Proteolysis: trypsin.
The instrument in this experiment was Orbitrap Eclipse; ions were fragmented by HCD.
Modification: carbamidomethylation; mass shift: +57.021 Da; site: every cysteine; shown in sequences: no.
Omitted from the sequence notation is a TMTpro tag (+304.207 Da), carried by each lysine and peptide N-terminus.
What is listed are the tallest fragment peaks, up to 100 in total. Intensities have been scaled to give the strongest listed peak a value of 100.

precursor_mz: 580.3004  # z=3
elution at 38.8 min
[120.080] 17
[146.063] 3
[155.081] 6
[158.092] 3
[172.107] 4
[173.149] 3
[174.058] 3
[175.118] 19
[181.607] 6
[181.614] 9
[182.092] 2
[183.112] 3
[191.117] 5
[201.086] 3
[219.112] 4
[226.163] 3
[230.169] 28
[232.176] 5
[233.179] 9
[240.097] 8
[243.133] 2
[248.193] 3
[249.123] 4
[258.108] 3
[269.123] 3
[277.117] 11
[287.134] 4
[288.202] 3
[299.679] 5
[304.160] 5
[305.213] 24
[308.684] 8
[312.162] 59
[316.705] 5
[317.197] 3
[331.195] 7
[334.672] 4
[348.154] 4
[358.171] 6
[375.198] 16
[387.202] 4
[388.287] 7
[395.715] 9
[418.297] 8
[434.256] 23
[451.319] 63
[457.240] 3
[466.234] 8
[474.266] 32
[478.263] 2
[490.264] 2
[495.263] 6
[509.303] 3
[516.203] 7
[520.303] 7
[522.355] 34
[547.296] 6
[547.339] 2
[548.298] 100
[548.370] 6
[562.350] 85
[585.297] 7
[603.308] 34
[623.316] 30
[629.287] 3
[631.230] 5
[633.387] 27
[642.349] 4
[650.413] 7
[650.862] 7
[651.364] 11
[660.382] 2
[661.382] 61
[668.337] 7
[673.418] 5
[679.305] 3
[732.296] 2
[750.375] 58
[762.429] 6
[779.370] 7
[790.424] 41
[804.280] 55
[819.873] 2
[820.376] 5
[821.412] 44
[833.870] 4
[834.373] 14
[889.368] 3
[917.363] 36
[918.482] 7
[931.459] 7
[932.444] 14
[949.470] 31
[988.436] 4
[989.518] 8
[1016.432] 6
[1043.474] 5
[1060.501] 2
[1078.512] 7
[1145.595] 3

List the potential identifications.
ENLEQAFEVAER (99%)

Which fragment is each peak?
y1 = 175.118, y2 = 304.160, y3 = 375.198, y4 = 474.266, y5 = 603.308, y6 = 750.375, y7 = 821.412, y8 = 949.470, y9 = 1078.512, b1 = 434.256, b2 = 548.298, b3 = 661.382, b4 = 790.424, b5 = 918.482, b6 = 989.518, y1-NH3 = 158.092, y2-NH3 = 287.134, y3-NH3 = 358.171, y4-NH3 = 457.240, y5-H2O = 585.297, y8-H2O = 931.459, y8-NH3 = 932.444, y8-H2O^2+ = 466.234, y9-H2O = 1060.501, a2 = 520.303, a3 = 633.387, a4 = 762.429, AF-CO internal = 191.117, AE internal = 201.086, AF internal = 219.112, EQ-H2O internal = 240.097, LE internal = 243.133, FE-CO internal = 249.123, EQ internal = 258.108, FE internal = 277.117, AFE internal = 348.154, imm F = 120.080, whole tag = 305.213

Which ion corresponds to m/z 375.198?
m/z 375.198 is assigned as y3, that is, the last 3 residues (AER), charge 1+.

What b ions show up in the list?
b1, b2, b3, b4, b5 and b6.